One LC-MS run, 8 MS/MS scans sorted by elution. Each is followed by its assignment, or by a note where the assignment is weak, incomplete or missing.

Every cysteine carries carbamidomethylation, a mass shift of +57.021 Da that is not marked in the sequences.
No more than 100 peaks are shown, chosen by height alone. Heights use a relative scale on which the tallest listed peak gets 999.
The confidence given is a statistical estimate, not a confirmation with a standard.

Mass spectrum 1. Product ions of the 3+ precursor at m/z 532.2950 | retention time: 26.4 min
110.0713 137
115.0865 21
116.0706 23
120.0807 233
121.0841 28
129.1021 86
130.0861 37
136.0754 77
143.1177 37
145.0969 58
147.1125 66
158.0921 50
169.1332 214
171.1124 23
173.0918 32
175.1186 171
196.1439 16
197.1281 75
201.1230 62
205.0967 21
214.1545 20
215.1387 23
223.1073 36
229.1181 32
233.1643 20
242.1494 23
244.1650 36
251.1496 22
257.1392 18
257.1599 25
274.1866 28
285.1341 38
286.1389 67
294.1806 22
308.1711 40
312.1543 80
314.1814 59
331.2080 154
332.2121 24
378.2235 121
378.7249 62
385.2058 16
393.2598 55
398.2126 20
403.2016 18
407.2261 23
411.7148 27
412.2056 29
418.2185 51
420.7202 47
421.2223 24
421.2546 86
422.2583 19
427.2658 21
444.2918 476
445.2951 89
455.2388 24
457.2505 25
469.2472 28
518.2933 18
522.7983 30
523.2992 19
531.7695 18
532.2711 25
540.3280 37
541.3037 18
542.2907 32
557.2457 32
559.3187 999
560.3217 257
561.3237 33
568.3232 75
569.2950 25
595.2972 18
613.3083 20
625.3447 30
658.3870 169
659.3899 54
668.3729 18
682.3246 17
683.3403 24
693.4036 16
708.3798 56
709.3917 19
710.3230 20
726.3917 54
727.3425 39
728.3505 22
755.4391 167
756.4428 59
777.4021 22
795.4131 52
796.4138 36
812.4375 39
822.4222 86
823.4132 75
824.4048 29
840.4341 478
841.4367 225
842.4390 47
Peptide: LGLHFGTNPVDLGVR (99%)
Precursor error: +0.3 ppm; Bond coverage: 12 of 14; Protein: NAD(FAD)-utilizing dehydrogenase (COPRO5265_0654, B5Y8A6)
Ion assignments: imm H at 110.0713; imm F at 120.0807; imm F M+1 at 121.0841; a(2) at 143.1177; y(1)-17 at 158.0921; internal PV-28 at 169.1332; b(2) at 171.1124; y(1) at 175.1186; internal PV at 197.1281; internal DL-28 at 201.1230; internal FG at 205.0967; internal DL at 229.1181; internal LH at 251.1496; internal HF-28 at 257.1392; y(2)-17 at 257.1599; y(2) at 274.1866; internal HF at 285.1341; internal DLG at 286.1389; internal GLH at 308.1711; internal PVD at 312.1543; y(3)-17 at 314.1814; y(3) at 331.2080; y(3) M+1 at 332.2121; y(7)^2+ at 378.2235; y(7)^2+ M+1 at 378.7249; internal VDLG at 385.2058; a(4) at 393.2598; b(8)-18^2+ at 411.7148; b(8)-17^2+ at 412.2056; b(8)^2+ at 420.7202; b(8)^2+ M+1 at 421.2223; b(4) at 421.2546; b(4) M+1 at 422.2583; y(4)-17 at 427.2658; y(4) at 444.2918; y(4) M+1 at 445.2951; internal GLHF at 455.2388; b(9)^2+ at 469.2472; a(5) at 540.3280; y(5)-18 at 541.3037; y(5)-17 at 542.2907; y(5) at 559.3187; y(5) M+1 at 560.3217; y(5) M+2 at 561.3237; b(5) at 568.3232; b(6) at 625.3447; y(6) at 658.3870; y(6) M+1 at 659.3899; b(7)-18 at 708.3798; b(7) at 726.3917; y(7) at 755.4391; y(7) M+1 at 756.4428; a(8) at 812.4375; b(8)-18 at 822.4222; b(8)-17 at 823.4132; b(8) at 840.4341; b(8) M+1 at 841.4367; b(8) M+2 at 842.4390

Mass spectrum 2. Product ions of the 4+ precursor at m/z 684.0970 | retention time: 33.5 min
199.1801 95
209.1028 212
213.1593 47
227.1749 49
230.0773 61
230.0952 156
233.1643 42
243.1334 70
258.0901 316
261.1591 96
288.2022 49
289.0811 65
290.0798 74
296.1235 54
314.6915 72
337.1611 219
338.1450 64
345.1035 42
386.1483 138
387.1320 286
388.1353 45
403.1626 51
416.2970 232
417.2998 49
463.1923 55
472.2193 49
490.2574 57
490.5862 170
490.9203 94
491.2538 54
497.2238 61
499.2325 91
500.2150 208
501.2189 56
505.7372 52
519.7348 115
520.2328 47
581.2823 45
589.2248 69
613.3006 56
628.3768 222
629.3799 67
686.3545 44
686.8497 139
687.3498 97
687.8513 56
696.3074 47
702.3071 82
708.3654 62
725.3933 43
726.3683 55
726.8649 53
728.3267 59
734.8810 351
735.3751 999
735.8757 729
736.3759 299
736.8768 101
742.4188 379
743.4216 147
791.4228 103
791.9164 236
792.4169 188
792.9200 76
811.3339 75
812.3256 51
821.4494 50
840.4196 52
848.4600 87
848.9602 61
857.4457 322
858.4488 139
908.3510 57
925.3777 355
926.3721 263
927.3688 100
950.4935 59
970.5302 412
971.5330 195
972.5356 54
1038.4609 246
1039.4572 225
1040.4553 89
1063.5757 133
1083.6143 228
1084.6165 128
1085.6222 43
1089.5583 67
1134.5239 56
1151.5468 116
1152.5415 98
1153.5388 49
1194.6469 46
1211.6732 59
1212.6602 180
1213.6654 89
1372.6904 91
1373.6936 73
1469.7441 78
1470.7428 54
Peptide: AHQPFDDNLLLPCQ(deam)IIDNPDKLR (95%)
Precursor error: -0.1 ppm; Bond coverage: 18 of 22; Protein: Fe-S oxidoreductase (COPRO5265_1239, B5Y9U8)
Ion assignments: internal LL-28 at 199.1801; b(2) at 209.1028; internal LL at 227.1749; internal DN at 230.0773; internal PC-28 at 230.0952; internal Q(deam)I at 243.1334; internal PC at 258.0901; y(2) at 288.2022; internal CQ(deam) at 290.0798; y(5)^2+ at 314.6915; b(3) at 337.1611; internal DDN at 345.1035; internal PCQ(deam) at 387.1320; internal PCQ(deam) M+1 at 388.1353; internal CQ(deam)I at 403.1626; y(3) at 416.2970; y(3) M+1 at 417.2998; b(8)^2+ at 463.1923; y(12)^3+ at 490.5862; y(12)^3+ M+1 at 490.9203; y(12)^3+ M+2 at 491.2538; internal LPCQ(deam) at 500.2150; internal LPCQ(deam) M+1 at 501.2189; b(9)^2+ at 519.7348; b(9)^2+ M+1 at 520.2328; b(5) at 581.2823; internal PFDDN at 589.2248; internal PCQ(deam)II at 613.3006; y(5) at 628.3768; y(5) M+1 at 629.3799; y(11)^2+ at 686.8497; y(11)^2+ M+1 at 687.3498; y(11)^2+ M+2 at 687.8513; b(6) at 696.3074; internal PFDDNL at 702.3071; y(6)-17 at 725.3933; y(12)-18^2+ at 726.3683; y(12)-18^2+ M+1 at 726.8649; internal PCQ(deam)IID at 728.3267; y(12)^2+ at 735.3751; y(12)^2+ M+1 at 735.8757; y(12)^2+ M+2 at 736.3759; y(12)^2+ M+3 at 736.8768; y(6) at 742.4188; y(6) M+1 at 743.4216; y(13)^2+ at 791.9164; y(13)^2+ M+1 at 792.4169; y(13)^2+ M+2 at 792.9200; b(7) at 811.3339; y(7)-17 at 840.4196; y(14)^2+ at 848.4600; y(14)^2+ M+1 at 848.9602; y(7) at 857.4457; y(7) M+1 at 858.4488; b(8)-17 at 908.3510; b(8) at 925.3777; y(8) at 970.5302; y(8) M+1 at 971.5330; y(8) M+2 at 972.5356; b(9) at 1038.4609; b(9) M+1 at 1039.4572; b(9) M+2 at 1040.4553; y(9) at 1083.6143; y(9) M+1 at 1084.6165; y(9) M+2 at 1085.6222; b(10)-17 at 1134.5239; b(10) at 1151.5468; b(10) M+1 at 1152.5415; b(10) M+2 at 1153.5388; y(10)-18 at 1194.6469; y(10) at 1212.6602; y(10) M+1 at 1213.6654; y(11) at 1372.6904; y(11) M+1 at 1373.6936; y(12) at 1469.7441; y(12) M+1 at 1470.7428

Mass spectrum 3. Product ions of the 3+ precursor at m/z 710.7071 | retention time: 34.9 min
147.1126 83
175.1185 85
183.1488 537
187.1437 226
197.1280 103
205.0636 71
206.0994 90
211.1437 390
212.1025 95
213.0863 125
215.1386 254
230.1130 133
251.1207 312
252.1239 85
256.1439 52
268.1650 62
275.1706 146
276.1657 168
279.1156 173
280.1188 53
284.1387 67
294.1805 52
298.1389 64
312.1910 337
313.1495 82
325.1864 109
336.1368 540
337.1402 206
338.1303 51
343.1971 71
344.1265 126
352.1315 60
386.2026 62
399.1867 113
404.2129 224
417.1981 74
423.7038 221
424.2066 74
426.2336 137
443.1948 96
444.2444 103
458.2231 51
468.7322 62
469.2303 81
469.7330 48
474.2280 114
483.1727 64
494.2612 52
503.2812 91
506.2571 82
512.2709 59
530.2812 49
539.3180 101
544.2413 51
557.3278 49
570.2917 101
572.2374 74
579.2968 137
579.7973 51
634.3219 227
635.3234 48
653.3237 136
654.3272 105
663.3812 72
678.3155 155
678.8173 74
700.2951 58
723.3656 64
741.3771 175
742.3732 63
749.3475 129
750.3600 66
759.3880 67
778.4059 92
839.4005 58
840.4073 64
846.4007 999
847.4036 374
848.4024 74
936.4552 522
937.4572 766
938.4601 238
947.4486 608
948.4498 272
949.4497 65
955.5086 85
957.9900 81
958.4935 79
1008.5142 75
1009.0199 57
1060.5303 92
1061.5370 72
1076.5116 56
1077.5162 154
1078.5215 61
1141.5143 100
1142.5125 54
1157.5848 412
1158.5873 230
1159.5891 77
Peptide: ITVFRPSEGTYVDFDIIR as its M+2 isotope (65%); else anything else (35%)
Ion assignments: y(1) at 175.1185; a(2) at 187.1437; b(2)-18 at 197.1280; b(2) at 215.1386; b(9)^2+ at 494.2612; y(5) at 663.3812; y(6) at 778.4059

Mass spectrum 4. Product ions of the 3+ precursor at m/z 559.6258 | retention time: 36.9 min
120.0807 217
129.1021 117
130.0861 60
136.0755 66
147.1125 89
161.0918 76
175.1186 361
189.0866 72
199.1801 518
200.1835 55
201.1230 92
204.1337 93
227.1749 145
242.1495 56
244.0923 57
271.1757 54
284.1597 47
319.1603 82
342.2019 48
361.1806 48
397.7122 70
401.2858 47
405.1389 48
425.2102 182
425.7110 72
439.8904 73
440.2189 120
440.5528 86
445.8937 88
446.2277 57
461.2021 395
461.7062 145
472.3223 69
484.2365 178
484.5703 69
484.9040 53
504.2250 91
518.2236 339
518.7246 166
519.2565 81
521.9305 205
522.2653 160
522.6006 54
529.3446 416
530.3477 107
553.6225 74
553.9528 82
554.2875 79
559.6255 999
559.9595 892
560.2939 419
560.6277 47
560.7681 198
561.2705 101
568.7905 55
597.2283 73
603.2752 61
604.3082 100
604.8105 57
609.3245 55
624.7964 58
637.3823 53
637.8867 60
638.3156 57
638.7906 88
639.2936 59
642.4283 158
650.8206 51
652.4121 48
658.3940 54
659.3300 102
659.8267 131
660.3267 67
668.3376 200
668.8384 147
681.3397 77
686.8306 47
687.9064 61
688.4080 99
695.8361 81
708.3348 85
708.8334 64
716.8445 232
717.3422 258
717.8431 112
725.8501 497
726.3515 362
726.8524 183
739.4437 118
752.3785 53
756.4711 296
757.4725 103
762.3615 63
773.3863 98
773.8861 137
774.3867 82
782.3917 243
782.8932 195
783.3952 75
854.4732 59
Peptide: LLDQAVAGDNIGALLR + a calcium ion in place of two protons (+37.947 Da) (site open) (90%)
Protein: Elongation factor Tu (tuf, A3DJ00)
Ion assignments: y(1) at 175.1186; a(2) at 199.1801; a(2) M+1 at 200.1835; b(2) at 227.1749; internal AVA at 242.1495; internal DQ at 244.0923; y(2)-17 at 271.1757; b(3) at 342.2019; y(3) at 401.2858; y(13)^3+ at 445.8937; y(13)^3+ M+1 at 446.2277; y(4) at 472.3223; y(14)^3+ at 484.2365; y(14)^3+ M+1 at 484.5703; y(14)^3+ M+2 at 484.9040; y(10)^2+ at 519.2565; y(15)^3+ at 521.9305; y(15)^3+ M+1 at 522.2653; y(15)^3+ M+2 at 522.6006; y(5) at 529.3446; y(5) M+1 at 530.3477; p-18^3+ at 553.6225; p-17^3+ at 553.9528; p-17^3+ M+1 at 554.2875; p^3+ at 559.6255; p^3+ M+1 at 559.9595; p^3+ M+2 at 560.2939; p^3+ M+3 at 560.6277; y(11)^2+ at 568.7905; y(12)^2+ at 604.3082; y(12)^2+ M+1 at 604.8105; y(6) at 642.4283; y(13)-18^2+ at 659.3300; y(13)-17^2+ at 659.8267; y(13)-17^2+ M+1 at 660.3267; y(13)^2+ at 668.3376; y(13)^2+ M+1 at 668.8384; y(14)-18^2+ at 716.8445; y(14)-17^2+ at 717.3422; y(14)-17^2+ M+1 at 717.8431; y(14)^2+ at 725.8501; y(14)^2+ M+1 at 726.3515; y(14)^2+ M+2 at 726.8524; y(7)-17 at 739.4437; y(7) at 756.4711; y(7) M+1 at 757.4725; y(15)-18^2+ at 773.3863; y(15)-17^2+ at 773.8861; y(15)-17^2+ M+1 at 774.3867; y(15)^2+ at 782.3917; y(15)^2+ M+1 at 782.8932; y(15)^2+ M+2 at 783.3952

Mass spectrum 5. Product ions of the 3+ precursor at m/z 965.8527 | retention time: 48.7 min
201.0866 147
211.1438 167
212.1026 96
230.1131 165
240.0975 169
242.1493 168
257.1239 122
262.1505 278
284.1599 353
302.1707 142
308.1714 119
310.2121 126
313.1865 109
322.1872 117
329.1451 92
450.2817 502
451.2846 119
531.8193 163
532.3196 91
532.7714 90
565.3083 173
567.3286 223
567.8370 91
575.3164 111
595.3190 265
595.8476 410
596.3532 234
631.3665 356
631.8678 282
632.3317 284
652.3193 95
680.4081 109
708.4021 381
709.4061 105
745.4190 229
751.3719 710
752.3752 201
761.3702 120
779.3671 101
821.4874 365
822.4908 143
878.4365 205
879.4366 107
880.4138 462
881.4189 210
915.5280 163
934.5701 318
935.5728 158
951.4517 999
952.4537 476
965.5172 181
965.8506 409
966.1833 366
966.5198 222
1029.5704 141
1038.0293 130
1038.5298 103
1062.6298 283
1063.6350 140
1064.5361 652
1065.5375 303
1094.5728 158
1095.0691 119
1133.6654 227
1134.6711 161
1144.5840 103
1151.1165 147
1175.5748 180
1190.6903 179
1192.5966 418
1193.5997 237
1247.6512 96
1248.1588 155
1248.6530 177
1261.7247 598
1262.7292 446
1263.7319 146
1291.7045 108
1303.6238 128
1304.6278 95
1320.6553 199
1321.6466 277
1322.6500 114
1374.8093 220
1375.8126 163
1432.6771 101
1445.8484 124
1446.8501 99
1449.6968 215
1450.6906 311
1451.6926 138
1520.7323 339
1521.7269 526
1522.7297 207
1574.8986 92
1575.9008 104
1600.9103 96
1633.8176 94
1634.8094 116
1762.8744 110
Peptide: STLVGHLLLQAGAIAEQQLAEGEDKFR as its M+1 isotope (90%)
Bond coverage: 21 of 26; Protein: Elongation factor 1-alpha (tuf, O27132)
Ion assignments: internal AE at 201.0866; internal LQ at 242.1493; internal QQ at 257.1239; b(3)-18 at 284.1599; b(3) at 302.1707; internal GHL at 308.1714; internal LQA at 313.1865; y(2) at 322.1872; internal AEQ at 329.1451; y(3) at 450.2817; y(3) M+1 at 451.2846; b(10)^2+ at 531.8193; b(10)^2+ M+1 at 532.3196; y(9)^2+ at 532.7714; y(4) at 565.3083; a(6) at 567.3286; b(6) at 595.3190; b(12)^2+ at 595.8476; b(12)^2+ M+1 at 596.3532; b(13)^2+ at 631.3665; b(13)^2+ M+1 at 631.8678; y(11)-17^2+ at 652.3193; a(7) at 680.4081; b(7) at 708.4021; b(7) M+1 at 709.4061; y(6) at 751.3719; y(6) M+1 at 752.3752; b(8) at 821.4874; b(8) M+1 at 822.4908; y(7) at 880.4138; y(7) M+1 at 881.4189; b(9) at 934.5701; b(9) M+1 at 935.5728; y(8) at 951.4517; y(8) M+1 at 952.4537; p^3+ at 965.5172; p^3+ M+1 at 965.8506; p^3+ M+2 at 966.1833; p^3+ M+3 at 966.5198; b(10) at 1062.6298; b(10) M+1 at 1063.6350; y(9) at 1064.5361; y(9) M+1 at 1065.5375; b(11) at 1133.6654; b(11) M+1 at 1134.6711; y(10)-17 at 1175.5748; b(12) at 1190.6903; y(10) at 1192.5966; y(10) M+1 at 1193.5997; y(23)^2+ at 1247.6512; y(23)^2+ M+1 at 1248.1588; y(23)^2+ M+2 at 1248.6530; b(13) at 1261.7247; b(13) M+1 at 1262.7292; b(13) M+2 at 1263.7319; y(11)-17 at 1303.6238; y(11)-17 M+1 at 1304.6278; y(11) at 1320.6553; b(14) at 1374.8093; b(14) M+1 at 1375.8126; y(12)-17 at 1432.6771; b(15) at 1445.8484; b(15) M+1 at 1446.8501; y(12) at 1449.6968; y(12) M+1 at 1450.6906; y(12) M+2 at 1451.6926; y(13) at 1520.7323; y(13) M+1 at 1521.7269; y(13) M+2 at 1522.7297; b(16) at 1574.8986; b(16) M+1 at 1575.9008; y(14) at 1633.8176; y(14) M+1 at 1634.8094

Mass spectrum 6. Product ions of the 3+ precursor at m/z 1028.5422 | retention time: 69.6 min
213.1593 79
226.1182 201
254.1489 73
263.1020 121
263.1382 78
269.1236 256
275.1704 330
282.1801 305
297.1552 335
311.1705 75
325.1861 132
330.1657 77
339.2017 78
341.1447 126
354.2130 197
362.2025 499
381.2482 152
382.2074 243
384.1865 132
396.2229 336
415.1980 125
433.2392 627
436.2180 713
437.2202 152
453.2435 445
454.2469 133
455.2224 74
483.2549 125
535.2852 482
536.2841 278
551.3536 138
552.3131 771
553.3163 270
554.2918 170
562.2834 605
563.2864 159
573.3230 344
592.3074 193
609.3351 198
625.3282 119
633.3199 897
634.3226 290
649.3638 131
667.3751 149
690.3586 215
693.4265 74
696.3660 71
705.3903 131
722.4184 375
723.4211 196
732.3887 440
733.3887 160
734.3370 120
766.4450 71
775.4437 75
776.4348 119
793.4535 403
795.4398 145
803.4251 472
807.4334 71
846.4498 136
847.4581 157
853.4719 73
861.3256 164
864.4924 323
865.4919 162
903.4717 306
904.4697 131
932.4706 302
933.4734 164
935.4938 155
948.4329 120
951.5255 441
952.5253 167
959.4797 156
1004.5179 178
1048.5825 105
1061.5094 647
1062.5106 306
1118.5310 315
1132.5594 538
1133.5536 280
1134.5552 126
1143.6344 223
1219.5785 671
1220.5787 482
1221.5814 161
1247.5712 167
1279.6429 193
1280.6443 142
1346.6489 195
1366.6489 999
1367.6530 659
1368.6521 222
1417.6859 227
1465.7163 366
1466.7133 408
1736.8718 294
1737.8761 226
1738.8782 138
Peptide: GNPIAVGLAASPGAAVGTLVFSAEEAVAEASAGK as its M+1 isotope (99%)
Bond coverage: 23 of 33; Protein: Pyruvate, phosphate dikinase (ppdK, B5Y7V7)
Ion assignments: internal LV at 213.1593; internal PGA at 226.1182; b(3) at 269.1236; y(3) at 275.1704; internal PIA at 282.1801; internal PGAA at 297.1552; internal NPI at 325.1861; a(4) at 354.2130; y(4) at 362.2025; internal PIAV at 381.2482; b(4) at 382.2074; internal NPIA at 396.2229; y(5) at 433.2392; b(5)-17 at 436.2180; b(5)-17 M+1 at 437.2202; b(5) at 453.2435; b(5) M+1 at 454.2469; b(6)-17 at 535.2852; b(6)-17 M+1 at 536.2841; internal PIAVGL at 551.3536; b(6) at 552.3131; b(6) M+1 at 553.3163; y(6) at 562.2834; y(6) M+1 at 563.2864; b(7)-17 at 592.3074; b(7) at 609.3351; y(7) at 633.3199; y(7) M+1 at 634.3226; b(8)-17 at 705.3903; b(8) at 722.4184; b(8) M+1 at 723.4211; y(8) at 732.3887; y(8) M+1 at 733.3887; b(9)-18 at 775.4437; b(9)-17 at 776.4348; b(9) at 793.4535; y(9) at 803.4251; b(10)-17 at 847.4581; b(10) at 864.4924; b(10) M+1 at 865.4919; y(10) at 932.4706; y(10) M+1 at 933.4734; b(11) at 951.5255; b(11) M+1 at 952.5253; b(12) at 1048.5825; y(11) at 1061.5094; y(11) M+1 at 1062.5106; y(13) at 1219.5785; y(13) M+1 at 1220.5787; y(13) M+2 at 1221.5814; y(14) at 1366.6489; y(14) M+1 at 1367.6530; y(14) M+2 at 1368.6521; y(15) at 1465.7163; y(15) M+1 at 1466.7133; y(18) at 1736.8718; y(18) M+1 at 1737.8761; y(18) M+2 at 1738.8782

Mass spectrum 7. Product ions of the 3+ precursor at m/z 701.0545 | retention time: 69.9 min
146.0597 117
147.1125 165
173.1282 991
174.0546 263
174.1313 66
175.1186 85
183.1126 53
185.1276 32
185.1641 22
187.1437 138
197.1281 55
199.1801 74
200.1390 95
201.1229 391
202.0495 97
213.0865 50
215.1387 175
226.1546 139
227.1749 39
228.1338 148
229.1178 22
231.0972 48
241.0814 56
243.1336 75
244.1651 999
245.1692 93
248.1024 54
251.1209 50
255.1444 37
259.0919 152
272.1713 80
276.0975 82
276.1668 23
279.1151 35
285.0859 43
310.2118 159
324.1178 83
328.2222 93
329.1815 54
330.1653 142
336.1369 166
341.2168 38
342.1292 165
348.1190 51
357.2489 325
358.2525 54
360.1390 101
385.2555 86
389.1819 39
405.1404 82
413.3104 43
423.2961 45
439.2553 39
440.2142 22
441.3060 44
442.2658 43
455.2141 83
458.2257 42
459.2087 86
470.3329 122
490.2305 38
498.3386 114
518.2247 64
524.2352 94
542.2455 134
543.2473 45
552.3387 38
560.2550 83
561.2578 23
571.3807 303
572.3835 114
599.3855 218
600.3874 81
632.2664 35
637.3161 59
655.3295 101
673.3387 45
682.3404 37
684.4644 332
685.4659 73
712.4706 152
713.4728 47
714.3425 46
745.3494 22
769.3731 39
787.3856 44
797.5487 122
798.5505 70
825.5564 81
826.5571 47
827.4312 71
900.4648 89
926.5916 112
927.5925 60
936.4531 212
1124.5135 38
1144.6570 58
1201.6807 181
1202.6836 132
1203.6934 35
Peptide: SIEETLNLGW(diox)ELLTILPK (90%)
Precursor error: +3.0 ppm; Bond coverage: 16 of 17; Protein: V-type ATP synthase beta chain (atpB, F4LR49)
Ion assignments: y(1) at 147.1125; a(2) at 173.1282; a(2) M+1 at 174.1313; b(2)-18 at 183.1126; internal TL-28 at 187.1437; internal TL-18 at 197.1281; internal LL-28 at 199.1801; internal LN-28 at 200.1390; b(2) at 201.1229; internal ET-18 at 213.0865; internal TL at 215.1387; y(2)-18 at 226.1546; internal LL at 227.1749; internal LN at 228.1338; internal ET at 231.0972; internal EE-18 at 241.0814; internal IE at 243.1336; y(2) at 244.1651; y(2) M+1 at 245.1692; internal GW(diox)-28 at 248.1024; internal EE at 259.0919; internal GW(diox) at 276.0975; internal LLT-18 at 310.2118; internal LLT at 328.2222; internal TLN at 329.1815; b(3) at 330.1653; internal LNL at 341.2168; internal EET-18 at 342.1292; internal W(diox)E at 348.1190; y(3) at 357.2489; y(3) M+1 at 358.2525; internal EET at 360.1390; internal LGW(diox) at 389.1819; internal GW(diox)E at 405.1404; internal LLTI at 441.3060; internal TLNL at 442.2658; internal ETLN at 458.2257; b(4) at 459.2087; y(4) at 470.3329; internal LGW(diox)E at 518.2247; b(5)-18 at 542.2455; b(5)-18 M+1 at 543.2473; b(5) at 560.2550; b(5) M+1 at 561.2578; y(5) at 571.3807; y(5) M+1 at 572.3835; b(6)-18 at 655.3295; b(6) at 673.3387; y(6) at 684.4644; y(6) M+1 at 685.4659; b(7)-18 at 769.3731; b(7) at 787.3856; y(7) at 797.5487; y(7) M+1 at 798.5505; b(8) at 900.4648; y(8) at 926.5916; y(8) M+1 at 927.5925; y(9) at 1144.6570; y(10) at 1201.6807; y(10) M+1 at 1202.6836; y(10) M+2 at 1203.6934

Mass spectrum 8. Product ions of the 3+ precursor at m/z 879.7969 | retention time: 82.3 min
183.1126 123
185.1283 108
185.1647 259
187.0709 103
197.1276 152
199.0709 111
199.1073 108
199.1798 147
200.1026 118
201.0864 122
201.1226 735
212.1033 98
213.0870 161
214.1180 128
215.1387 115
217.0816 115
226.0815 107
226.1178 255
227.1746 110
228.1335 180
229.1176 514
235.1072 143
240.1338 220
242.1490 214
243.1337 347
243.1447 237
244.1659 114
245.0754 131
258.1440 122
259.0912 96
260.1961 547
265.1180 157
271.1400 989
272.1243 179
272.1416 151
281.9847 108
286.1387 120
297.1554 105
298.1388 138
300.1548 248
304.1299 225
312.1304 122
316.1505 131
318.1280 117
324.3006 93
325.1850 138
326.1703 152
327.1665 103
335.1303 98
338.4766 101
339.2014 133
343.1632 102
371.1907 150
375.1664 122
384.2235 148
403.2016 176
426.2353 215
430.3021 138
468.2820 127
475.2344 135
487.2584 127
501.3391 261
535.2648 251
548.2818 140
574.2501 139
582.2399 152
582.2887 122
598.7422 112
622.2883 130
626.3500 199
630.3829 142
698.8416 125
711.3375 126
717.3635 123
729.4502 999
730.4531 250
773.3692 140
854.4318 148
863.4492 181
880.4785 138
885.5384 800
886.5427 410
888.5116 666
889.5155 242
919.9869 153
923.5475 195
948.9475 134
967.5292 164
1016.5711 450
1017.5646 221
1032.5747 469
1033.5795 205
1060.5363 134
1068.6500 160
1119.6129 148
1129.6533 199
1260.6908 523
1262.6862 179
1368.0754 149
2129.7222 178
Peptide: GNVLSGFTVEAGGSVEVM(ox)GVVEAAVIK as its M+2 isotope (90%)
Bond coverage: 10 of 26; Protein: Flagellar Assembly Protein A N-terminal region domain-containing protein (Cthe_0498, A3DCQ6)
Ion assignments: internal LSG-18 at 240.1338; internal AAV at 242.1490; a(3) at 243.1447; internal LSG at 258.1440; y(2) at 260.1961; b(3) at 271.1400; internal EAA at 272.1243; b(3) M+1 at 272.1416; internal SVE-18 at 298.1388; internal VEA at 300.1548; internal VM(ox)G at 304.1299; internal SVE at 316.1505; internal VEAA at 371.1907; b(4) at 384.2235; internal VM(ox)GV at 403.2016; y(4) at 430.3021; y(5) at 501.3391; y(6) at 630.3829; y(7) at 729.4502; y(7) M+1 at 730.4531; y(9) at 885.5384; y(9) M+1 at 886.5427; y(10) at 1032.5747; y(10) M+1 at 1033.5795; y(12) at 1260.6908

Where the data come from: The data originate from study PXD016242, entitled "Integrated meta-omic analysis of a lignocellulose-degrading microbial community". Digest: trypsin. Mass spectrometer: Q Exactive. Fragmentation method: HCD.